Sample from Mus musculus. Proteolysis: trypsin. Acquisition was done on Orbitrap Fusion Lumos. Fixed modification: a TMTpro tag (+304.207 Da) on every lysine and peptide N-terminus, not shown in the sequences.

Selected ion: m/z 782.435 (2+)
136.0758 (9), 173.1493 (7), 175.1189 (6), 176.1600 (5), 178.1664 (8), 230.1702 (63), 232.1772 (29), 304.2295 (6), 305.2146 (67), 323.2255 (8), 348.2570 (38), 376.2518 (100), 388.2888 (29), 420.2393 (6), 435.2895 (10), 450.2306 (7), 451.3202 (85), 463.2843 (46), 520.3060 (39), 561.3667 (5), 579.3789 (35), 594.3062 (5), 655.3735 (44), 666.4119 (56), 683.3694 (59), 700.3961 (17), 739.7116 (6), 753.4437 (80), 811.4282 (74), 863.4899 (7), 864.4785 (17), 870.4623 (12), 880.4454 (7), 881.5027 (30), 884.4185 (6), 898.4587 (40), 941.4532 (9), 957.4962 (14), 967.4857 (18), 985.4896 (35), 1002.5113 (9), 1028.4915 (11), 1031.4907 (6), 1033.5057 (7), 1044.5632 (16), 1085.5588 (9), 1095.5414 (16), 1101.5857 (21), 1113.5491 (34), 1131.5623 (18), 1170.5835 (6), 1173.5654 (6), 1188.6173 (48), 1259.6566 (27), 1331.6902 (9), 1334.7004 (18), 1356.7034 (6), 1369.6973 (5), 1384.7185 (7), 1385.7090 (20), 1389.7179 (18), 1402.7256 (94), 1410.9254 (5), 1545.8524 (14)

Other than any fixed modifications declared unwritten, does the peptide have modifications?
The answer is no.

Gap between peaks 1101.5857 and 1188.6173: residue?
The gap is 87.0316, which matches serine (S), residue mass 87.0320.

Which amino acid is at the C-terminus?
Lysine, i.e. K.

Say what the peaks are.
136.0758: imm Y; 305.2146: whole tag; 348.2570: a_1; 376.2518: b_1; 435.2895: a_2; 451.3202: y_1; 463.2843: b_2; 520.3060: b_3; 561.3667: y_2-H2O; 579.3789: y_2; 655.3735: a_4; 666.4119: y_3; 683.3694: b_4; 753.4437: y_4; 811.4282: b_5; 863.4899: y_5-H2O; 864.4785: y_5-NH3; 870.4623: a_6; 880.4454: b_6-H2O; 881.5027: y_5; 898.4587: b_6; 957.4962: a_7; 967.4857: b_7-H2O; 985.4896: b_7; 1044.5632: y_6; 1085.5588: a_8; 1095.5414: b_8-H2O; 1101.5857: y_7; 1113.5491: b_8; 1188.6173: y_8

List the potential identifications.
ASGYQSSQK
Estimated probability: 99%

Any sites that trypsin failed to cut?
It has none.

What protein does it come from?
Hepatoma-derived growth factor (Hdgf, P51859), residues 97 to 105.

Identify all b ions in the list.
b1, b2, b3, b4, b5, b6, b7 and b8.